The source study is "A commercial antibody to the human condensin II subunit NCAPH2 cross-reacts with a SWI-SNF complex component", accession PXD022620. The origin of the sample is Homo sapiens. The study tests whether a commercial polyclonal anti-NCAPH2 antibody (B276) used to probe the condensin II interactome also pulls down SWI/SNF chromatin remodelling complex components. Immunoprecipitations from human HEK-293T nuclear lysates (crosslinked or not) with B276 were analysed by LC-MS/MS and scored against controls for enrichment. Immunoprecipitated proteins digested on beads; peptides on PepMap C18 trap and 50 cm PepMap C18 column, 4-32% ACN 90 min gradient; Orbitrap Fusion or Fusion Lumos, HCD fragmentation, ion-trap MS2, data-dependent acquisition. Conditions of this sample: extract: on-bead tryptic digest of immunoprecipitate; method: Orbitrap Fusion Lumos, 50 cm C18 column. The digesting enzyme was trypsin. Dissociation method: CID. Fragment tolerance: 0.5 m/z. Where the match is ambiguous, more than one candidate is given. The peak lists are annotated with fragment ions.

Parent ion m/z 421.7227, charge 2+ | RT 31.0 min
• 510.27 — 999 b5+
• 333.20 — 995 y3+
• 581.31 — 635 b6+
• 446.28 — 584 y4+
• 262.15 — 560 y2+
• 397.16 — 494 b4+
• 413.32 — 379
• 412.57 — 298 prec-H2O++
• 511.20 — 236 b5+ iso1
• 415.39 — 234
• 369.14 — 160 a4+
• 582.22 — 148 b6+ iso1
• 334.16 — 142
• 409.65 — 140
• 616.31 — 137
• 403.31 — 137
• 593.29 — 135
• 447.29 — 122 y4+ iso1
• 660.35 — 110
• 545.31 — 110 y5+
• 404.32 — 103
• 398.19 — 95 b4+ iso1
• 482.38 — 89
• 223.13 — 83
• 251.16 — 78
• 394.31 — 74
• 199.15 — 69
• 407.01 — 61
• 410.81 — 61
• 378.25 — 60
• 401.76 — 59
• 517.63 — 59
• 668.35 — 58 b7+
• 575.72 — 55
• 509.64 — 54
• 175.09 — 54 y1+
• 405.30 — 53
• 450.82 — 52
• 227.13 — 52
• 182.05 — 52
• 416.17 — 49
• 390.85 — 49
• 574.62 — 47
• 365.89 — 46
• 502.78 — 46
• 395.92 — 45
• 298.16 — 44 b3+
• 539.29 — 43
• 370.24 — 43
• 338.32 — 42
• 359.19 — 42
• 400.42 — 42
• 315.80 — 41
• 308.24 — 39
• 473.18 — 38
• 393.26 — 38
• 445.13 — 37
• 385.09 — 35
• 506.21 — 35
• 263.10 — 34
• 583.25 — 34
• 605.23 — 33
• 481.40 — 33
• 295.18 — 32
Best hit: (pyro)-QGEVLASR (99%)
Modified residues: cyclisation to pyroglutamate on the N-terminus
Chemical formula: C35H59N11O13
Precursor error: +1.7 ppm
Intensity explained: 62%
Bonds covered: 5 of 7
Source protein: Condensin-2 complex subunit H2 (NCAPH2, Q6IBW4)
Location: 169-176
Observed mass: 841.431 Da
Stretches of unproven order: Q1-E3